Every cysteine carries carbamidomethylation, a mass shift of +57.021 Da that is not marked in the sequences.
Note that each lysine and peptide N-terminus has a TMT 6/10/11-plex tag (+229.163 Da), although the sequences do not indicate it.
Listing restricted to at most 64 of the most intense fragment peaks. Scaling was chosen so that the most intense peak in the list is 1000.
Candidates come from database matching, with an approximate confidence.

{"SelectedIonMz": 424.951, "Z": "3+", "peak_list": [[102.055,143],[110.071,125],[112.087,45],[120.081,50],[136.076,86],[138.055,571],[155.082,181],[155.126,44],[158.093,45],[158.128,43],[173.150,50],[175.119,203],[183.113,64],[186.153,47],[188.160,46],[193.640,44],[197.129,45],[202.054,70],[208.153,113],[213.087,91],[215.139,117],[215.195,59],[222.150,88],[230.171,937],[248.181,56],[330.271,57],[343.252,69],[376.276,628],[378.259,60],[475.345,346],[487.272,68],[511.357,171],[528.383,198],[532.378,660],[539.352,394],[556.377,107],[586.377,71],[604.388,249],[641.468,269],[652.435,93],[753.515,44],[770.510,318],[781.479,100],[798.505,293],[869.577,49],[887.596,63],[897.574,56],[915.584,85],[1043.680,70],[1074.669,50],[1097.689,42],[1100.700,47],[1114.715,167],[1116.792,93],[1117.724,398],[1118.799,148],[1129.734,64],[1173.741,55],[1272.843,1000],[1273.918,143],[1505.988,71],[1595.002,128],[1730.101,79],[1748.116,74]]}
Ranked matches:
1. VRALEVK (probable, 90%)
Modifications: only the fixed ones; Bonds covered: 4 of 6; Protein: Isoform 2 of Arrestin domain-containing protein 2 (ARRDC2, Q8TBH0-2); Residues: 41-47; Precursor neutral mass: 1271.831 Da; Stretches of unproven order: V1-A3
Peak assignments: 102.055 [imm E]; 112.087 [imm R-NH3]; 230.171 [cleaved tag]; 376.276 [y1+]; 475.345 [y2+]; 528.383 [a3+]; 539.352 [b3-NH3+]; 556.377 [b3+]; 586.377 [y3-H2O+]; 604.388 [y3+]; 652.435 [b4-NH3+]; 770.510 [a5+]; 781.479 [b5-NH3+]; 798.505 [b5+]; 869.577 [a6+]; 897.574 [b6+]; 1272.843 [parent+]

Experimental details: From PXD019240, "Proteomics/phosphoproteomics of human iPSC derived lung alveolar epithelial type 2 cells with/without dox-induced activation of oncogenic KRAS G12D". The material is from Homo sapiens. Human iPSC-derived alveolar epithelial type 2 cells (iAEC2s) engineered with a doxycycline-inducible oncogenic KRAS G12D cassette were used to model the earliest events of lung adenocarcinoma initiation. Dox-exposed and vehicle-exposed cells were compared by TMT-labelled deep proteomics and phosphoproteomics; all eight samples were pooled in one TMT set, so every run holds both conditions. Experimental condition: strain: iPSC line with NKX2-1 GFP and SFTPC tdTomato reporters; material: iPSC-derived alveolar epithelial type 2 cells; genotype: doxycycline-inducible KRAS G12D in AAVS1; extract: whole proteome; tmt mix: doxycycline vs vehicle. Proteins were proteolysed with trypsin. Source instrument: Q Exactive HF-X. Note that fragments of known charge are reported as if singly charged.